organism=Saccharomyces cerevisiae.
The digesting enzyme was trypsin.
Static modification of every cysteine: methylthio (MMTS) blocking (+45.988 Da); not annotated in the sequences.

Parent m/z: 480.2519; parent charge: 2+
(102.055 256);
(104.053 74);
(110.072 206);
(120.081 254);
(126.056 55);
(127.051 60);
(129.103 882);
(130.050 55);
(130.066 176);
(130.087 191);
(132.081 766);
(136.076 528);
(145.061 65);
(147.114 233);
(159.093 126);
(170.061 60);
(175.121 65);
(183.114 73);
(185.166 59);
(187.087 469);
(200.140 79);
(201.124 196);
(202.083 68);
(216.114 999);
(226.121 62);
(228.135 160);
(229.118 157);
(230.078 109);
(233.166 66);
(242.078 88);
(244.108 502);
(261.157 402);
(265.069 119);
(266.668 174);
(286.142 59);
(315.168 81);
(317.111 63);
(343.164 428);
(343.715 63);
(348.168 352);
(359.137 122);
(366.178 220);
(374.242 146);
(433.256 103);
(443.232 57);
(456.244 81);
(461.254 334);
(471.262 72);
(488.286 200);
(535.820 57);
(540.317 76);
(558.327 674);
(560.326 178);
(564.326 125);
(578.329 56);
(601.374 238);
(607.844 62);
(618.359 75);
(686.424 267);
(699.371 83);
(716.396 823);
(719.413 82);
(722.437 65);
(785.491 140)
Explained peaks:
a2	216.114
y1-H2O	129.103
y6	716.396
b2	244.108
internal DLN	343.164
y2	261.157
y5	601.374
y1	147.114
y4	488.286
y1-NH3	130.087
y3	374.242
imm W	159.093
b3	359.137
y6-NH3	699.371
internal DLNI	456.244
y4-NH3	471.262
y7-NH3^2	443.232
Plausible peptides: {"GWDLNINK": "high, 99%"}
PTMs: none
Chemical formula: C43H66N12O13
Calculated monoisotopic mass: 958.4872 Da
Bonds covered: 6 of 7
Protein match: Casein kinase I homolog 1 (YCK1, P23291)
Position in protein: 360-367
Species: Saccharomyces cerevisiae